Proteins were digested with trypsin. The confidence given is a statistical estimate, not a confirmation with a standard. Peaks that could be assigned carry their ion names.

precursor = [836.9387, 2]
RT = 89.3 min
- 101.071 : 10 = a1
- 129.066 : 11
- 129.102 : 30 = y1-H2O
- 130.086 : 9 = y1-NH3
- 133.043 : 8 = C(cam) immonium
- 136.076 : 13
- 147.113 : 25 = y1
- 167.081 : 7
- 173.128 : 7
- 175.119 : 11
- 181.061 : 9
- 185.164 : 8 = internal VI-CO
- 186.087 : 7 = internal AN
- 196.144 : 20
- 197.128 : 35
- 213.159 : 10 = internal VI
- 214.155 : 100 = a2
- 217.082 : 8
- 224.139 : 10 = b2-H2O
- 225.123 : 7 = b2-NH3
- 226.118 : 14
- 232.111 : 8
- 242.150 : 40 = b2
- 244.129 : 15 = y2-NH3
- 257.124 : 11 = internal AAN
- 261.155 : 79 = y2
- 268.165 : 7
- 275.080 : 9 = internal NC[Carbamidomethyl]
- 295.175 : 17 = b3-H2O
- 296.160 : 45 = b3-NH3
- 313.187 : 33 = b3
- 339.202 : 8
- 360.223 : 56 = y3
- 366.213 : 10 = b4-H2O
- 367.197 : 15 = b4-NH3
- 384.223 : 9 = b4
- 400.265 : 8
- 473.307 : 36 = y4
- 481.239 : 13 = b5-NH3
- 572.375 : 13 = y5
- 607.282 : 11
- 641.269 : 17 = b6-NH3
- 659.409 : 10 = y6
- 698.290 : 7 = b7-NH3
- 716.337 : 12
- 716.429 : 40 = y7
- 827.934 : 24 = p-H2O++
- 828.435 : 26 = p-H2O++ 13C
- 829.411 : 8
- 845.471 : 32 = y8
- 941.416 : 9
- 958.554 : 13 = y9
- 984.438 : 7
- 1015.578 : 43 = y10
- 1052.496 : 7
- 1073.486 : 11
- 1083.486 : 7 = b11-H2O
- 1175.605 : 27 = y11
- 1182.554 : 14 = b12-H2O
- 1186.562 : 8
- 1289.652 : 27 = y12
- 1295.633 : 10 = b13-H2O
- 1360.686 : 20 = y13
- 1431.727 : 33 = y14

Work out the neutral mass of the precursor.
It is 1671.863 Da, since (m/z − 1.00728) × 2 gives that value.

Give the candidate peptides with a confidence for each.
QIAANC[Carbamidomethyl]GLEGSVIVNK
Confidence: 0.99

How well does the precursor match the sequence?
With a calculated m/z of 836.9380, the error comes to +0.9 ppm.

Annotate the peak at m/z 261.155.
The peak at m/z 261.155 comes from y2, that is, the last 2 residues (NK), charge 1+.

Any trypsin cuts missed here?
Missed sites: 0.

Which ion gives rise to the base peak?
Peak m/z 214.155 -> a2: the first 2 residues (QI), charge 1+, minus CO.